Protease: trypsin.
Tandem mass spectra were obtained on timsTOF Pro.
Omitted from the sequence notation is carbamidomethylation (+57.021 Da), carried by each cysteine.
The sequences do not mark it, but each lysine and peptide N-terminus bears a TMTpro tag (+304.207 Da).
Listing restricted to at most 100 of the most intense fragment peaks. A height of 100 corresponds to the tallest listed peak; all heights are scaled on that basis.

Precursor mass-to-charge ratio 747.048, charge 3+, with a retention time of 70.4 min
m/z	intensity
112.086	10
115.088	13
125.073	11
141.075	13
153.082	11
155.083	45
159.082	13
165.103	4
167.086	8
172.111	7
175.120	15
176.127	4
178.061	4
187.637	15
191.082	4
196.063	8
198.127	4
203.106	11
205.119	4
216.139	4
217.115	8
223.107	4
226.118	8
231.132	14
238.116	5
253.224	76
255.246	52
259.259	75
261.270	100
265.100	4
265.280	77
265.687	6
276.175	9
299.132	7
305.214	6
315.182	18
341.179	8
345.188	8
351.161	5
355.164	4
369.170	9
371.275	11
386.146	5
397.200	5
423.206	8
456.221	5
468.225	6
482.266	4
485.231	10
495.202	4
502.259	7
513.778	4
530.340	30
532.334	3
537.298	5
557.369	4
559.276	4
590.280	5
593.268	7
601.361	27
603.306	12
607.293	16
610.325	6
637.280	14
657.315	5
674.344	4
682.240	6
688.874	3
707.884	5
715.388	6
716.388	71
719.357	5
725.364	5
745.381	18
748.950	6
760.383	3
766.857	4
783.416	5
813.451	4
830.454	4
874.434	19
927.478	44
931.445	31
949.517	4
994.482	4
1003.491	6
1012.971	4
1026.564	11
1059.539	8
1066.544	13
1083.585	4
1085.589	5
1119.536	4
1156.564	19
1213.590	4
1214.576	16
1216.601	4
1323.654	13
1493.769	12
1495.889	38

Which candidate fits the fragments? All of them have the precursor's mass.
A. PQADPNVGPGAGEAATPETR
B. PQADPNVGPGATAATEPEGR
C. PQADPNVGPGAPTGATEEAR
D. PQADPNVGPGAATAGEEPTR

Choose A, PQADPNVGPGAGEAATPETR.

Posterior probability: 0.99
Fragment annotation:
imm R-NH3 112.09
y1 175.12
y3++ 203.11
internal-PGA 226.12
cleaved tag 305.21
internal-AATP 341.18
y4-NH3 485.23
y4 502.26
b3 601.36
y5 603.31
y13++ 607.29
y6-NH3 657.32
y6 674.34
b4 716.39
y7 745.38
b5 813.45
y8 874.43
b6 927.48
y9 931.45
b7 1026.56
b8-NH3 1066.54
b8 1083.59
y12 1156.56
y13 1213.59